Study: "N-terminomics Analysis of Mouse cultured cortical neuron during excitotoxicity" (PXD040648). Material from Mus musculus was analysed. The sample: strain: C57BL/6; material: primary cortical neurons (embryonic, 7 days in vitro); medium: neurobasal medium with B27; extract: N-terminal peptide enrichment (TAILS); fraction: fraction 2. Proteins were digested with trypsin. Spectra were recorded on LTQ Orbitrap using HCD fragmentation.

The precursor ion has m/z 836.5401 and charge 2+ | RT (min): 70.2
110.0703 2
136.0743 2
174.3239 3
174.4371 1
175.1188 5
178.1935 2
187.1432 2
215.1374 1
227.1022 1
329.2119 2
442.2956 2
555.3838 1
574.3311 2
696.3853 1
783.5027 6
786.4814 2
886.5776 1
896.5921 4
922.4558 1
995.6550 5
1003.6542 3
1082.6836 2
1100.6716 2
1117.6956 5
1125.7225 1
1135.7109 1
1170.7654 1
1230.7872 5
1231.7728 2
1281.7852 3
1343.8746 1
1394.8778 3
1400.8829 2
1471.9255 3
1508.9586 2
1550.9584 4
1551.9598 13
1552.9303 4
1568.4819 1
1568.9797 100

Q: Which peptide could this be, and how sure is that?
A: (me2+4)-APAGILNGK(me2+4)LVSAQIR, probability 90%

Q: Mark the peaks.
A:
- 175.1188: y1
- 329.2119: b4
- 442.2956: b5
- 555.3838: b6
- 574.3311: y5
- 786.4814: y7
- 1003.6542: y9
- 1100.6716: y10-NH3
- 1117.6956: y10
- 1230.7872: y11
- 1343.8746: y12
- 1400.8829: y13
- 1471.9255: y14
- 1550.9584: y15-H2O
- 1551.9598: y15-NH3
- 1568.9797: y15

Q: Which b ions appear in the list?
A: b4, b5 and b6.

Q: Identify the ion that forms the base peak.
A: The signal at m/z 1568.9797 corresponds to y15, namely the last 15 residues (PAGILNGKLVSAQIR), charge 1+.